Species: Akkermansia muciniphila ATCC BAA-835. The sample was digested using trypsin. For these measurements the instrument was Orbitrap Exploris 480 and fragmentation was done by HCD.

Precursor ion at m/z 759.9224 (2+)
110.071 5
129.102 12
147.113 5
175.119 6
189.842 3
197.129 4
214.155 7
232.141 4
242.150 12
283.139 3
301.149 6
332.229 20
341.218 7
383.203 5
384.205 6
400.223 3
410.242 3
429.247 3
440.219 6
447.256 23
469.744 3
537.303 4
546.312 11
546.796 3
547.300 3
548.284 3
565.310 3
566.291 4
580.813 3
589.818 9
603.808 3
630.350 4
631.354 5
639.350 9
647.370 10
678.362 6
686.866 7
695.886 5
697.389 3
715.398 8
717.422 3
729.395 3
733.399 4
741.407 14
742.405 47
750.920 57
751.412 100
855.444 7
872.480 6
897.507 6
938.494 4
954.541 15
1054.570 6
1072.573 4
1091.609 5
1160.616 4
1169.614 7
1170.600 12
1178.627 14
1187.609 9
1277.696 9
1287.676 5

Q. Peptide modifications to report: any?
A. Yes. Modification(s): deamidation on N11.

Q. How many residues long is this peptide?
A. Length: 14 residues.

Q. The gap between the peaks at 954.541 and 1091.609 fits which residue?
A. Here the gap is 137.068, a match for histidine (H) with its residue mass of 137.059.

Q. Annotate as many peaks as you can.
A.
147.113  y1
332.229  y3
447.256  y4
647.370  y6
897.507  y8
954.541  y9
1091.609  y10
1178.627  y11
589.818  y11++
1277.696  y12
639.350  y12++
695.886  y13++
242.150  b2
341.218  b3
565.310  b5
872.480  b8
1072.573  b10
1187.609  b11
686.866  b13++
129.102  y1-H2O
429.247  y4-H2O
630.350  y6-NH3
537.303  y10-H2O++
1160.616  y11-H2O
580.813  y11-H2O++
410.242  b4-H2O
547.300  b5-H2O
548.284  b5-NH3
855.444  b8-NH3
1054.570  b10-H2O
1169.614  b11-H2O
1170.600  b11-NH3
678.362  b13-NH3++
214.155  a2
750.920  prec-H2O++
751.412  prec-NH3++
301.149  int N[Deamidated]GK
110.071  Imm-H

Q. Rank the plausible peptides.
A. QLVSHGHITVN[Deamidated]GKK, 99%

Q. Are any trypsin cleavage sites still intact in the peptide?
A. Yes, 1: after K13.

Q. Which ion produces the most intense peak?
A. m/z 751.412 is due to prec-NH3++, that is, the whole peptide after loss of ammonia.

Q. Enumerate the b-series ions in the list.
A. b2, b3, b5, b8, b10, b11 and b13.

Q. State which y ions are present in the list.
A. y1, y3, y4, y6, y8, y9, y10, y11, y12 and y13.